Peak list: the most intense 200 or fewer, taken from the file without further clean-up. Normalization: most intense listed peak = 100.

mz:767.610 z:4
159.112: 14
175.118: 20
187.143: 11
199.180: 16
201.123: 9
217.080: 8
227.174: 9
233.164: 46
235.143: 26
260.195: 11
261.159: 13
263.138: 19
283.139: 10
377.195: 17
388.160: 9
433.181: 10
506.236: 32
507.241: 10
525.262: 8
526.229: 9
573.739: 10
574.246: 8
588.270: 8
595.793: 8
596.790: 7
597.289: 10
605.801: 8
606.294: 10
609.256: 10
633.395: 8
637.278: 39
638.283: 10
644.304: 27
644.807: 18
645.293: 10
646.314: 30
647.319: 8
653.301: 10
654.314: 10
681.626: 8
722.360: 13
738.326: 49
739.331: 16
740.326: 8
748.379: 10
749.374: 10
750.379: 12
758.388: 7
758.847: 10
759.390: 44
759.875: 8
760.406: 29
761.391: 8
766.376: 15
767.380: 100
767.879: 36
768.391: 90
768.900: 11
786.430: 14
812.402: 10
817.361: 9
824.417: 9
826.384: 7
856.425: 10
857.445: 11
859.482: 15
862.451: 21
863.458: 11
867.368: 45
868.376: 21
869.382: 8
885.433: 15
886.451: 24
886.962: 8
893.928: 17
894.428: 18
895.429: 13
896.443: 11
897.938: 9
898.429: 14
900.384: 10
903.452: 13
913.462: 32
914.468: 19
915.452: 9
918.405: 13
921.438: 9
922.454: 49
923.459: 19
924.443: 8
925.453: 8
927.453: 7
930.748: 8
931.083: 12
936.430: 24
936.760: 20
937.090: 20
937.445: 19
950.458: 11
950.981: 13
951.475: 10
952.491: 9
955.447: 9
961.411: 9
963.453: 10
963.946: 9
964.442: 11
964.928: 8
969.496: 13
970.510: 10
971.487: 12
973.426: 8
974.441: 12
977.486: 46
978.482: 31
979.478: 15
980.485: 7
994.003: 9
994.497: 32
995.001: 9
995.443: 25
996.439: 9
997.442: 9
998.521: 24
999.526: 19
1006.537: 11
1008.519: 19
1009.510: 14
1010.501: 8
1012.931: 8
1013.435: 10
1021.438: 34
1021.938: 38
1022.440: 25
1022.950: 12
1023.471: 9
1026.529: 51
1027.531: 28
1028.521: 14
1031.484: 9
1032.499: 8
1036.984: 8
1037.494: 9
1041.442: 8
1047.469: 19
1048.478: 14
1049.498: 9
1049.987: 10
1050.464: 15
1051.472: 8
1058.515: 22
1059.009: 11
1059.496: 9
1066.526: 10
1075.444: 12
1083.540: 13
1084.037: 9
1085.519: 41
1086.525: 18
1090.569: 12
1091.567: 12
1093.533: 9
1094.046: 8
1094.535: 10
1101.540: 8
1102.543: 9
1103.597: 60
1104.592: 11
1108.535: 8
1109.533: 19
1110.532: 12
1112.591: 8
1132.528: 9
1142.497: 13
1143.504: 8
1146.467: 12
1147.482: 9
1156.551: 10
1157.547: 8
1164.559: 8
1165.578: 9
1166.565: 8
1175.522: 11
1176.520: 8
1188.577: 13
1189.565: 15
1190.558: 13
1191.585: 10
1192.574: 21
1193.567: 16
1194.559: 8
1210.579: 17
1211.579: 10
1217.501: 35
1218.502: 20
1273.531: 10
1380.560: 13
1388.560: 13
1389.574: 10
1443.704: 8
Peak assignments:
* 1026.529 = b9
* 738.326 = y6
* 233.164 = a2
* 867.368 = y7
* 637.278 = y5
* 1021.938 = y17(2+)+i
* 1021.438 = y17(2+)
* 913.462 = b8
* 506.236 = y4
* 646.314 = b12-NH3(2+)
* 1027.531 = b9+i
* 1022.440 = y17(2+)+2i
* 936.430 = y24(3+)
* 868.376 = y7+i
* 175.118 = y1
* 937.090 = y24(3+)+2i
* 936.760 = y24(3+)+i
* 914.468 = b8+i
* 1008.519 = b9-H2O
* 377.195 = y3
* 739.331 = y6+i
* 1142.497 = y9
* 261.159 = b2
* 1388.560 = y11
* 1022.950 = y17(2+)+3i
* 507.241 = y4+i
* 963.453 = b17(2+)
* 1156.551 = b20-H2O(2+)
* 283.139 = int. PGQ
* 654.314 = int. PGQQDK
* 638.283 = y5+i
* 1273.531 = y10
* 1013.435 = y17-NH3(2+)+i
* 1389.574 = y11+i
* 812.402 = b7
* 897.938 = b16(2+)
* 1037.494 = b18(2+)+i
* 869.382 = y7+2i
* 1036.984 = b18(2+)
* 1012.931 = y17-NH3(2+)
* 1143.504 = y9+i
Suggested sequence: FLSNGH(+57.02)VTIPGQQDKDMFQETMEAMR, 0.65

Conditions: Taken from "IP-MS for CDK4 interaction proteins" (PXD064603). Organism of origin: Homo sapiens. The sample: strain: HEK-293T; material: cells; genotype: Flag empty vector; treatment: anti-Flag immunoprecipitation; time: 48 h after transfection; extract: Flag M2-agarose pull-down, SDS-PAGE. The peptides result from digestion with trypsin. For these measurements the instrument was Orbitrap Fusion Lumos and fragmentation was done by HCD.